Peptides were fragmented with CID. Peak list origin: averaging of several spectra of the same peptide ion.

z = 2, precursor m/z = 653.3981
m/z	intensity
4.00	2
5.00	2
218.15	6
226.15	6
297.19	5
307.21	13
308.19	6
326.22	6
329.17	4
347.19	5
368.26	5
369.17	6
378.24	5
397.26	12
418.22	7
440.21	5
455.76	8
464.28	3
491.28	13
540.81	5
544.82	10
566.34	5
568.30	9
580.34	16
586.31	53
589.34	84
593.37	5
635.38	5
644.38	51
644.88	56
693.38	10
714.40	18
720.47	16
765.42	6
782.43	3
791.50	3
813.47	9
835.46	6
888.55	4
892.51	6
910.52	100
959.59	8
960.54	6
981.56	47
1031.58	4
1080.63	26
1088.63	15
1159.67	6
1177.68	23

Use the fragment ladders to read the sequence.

Precursor record: m/z 653.3981 | charge 2+ | neutral mass 1304.782 Da.

y series | from C-terminus | start H2O + H+ (19.018):
y2 218.15: +199.13 = a gap that may be A + K (this step gives no order)
y3 347.19: +129.04 = E
y4 418.22: +71.03 = A
y6 586.31: +168.09 = a gap that may be A + P (this step gives no order)
y7 714.40: +128.09 = K
y8 813.47: +99.07 = V
y9 910.52: +97.05 = P
y10 981.56: +71.04 = A
y11 1080.63: +99.07 = V
y12 1177.68: +97.05 = P
From the final y ion to the full peptide (MH+): 128.11 = K

Stepping through the b ions from the N-terminus, beginning from a proton (1.007):
b2 226.15: +225.14 = a gap that may be K + P (this step gives no order)
b(n) 720.47: +494.32 = an unresolved gap
b(n) 888.55: +168.08 = a gap that may be A + P (this step gives no order)
b(n) 959.59: +71.04 = A
b(n) 1088.63: +129.04 = E
b(n) 1159.67: +71.04 = A
The whole peptide (MH+ - H2O) lies 128.11 above the last b ion, matching K

The steps fix KPVAPVK<168.08>AEAK, where a mass stands for residues that they leave open.

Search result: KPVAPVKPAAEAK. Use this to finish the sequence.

- PA: calculated 168.090, observed 168.08
Calculated mass 1304.782 Da; observed 1304.782 Da.

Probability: 99%
Explained peaks:
| m/z | ion |
|---|---|
| 218.15 | y2 |
| 226.15 | b2 |
| 297.19 | internal-KPA |
| 307.21 | b3-H2O |
| 308.19 | b3-NH3 |
| 329.17 | y3-H2O |
| 347.19 | y3 |
| 369.17 | internal-PAAE |
| 378.24 | b4-H2O |
| 418.22 | y4 |
| 440.21 | internal-PAAEA |
| 455.76 | y9^2+ |
| 464.28 | internal-PVAPV |
| 491.28 | y10^2+ |
| 540.81 | y11^2+ |
| 544.82 | b11^2+ |
| 568.30 | y6-H2O |
| 580.34 | b12^2+ |
| 586.31 | y6 |
| 589.34 | y12^2+ |
| 644.38 | precursor-H2O^2+ |
| 644.88 | precursor-NH3^2+ |
| 714.40 | y7 |
| 720.47 | b7 |
| 813.47 | y8 |
| 888.55 | b9 |
| 892.51 | y9-H2O |
| 910.52 | y9 |
| 959.59 | b10 |
| 981.56 | y10 |
| 1080.63 | y11 |
| 1088.63 | b11 |
| 1159.67 | b12 |
| 1177.68 | y12 |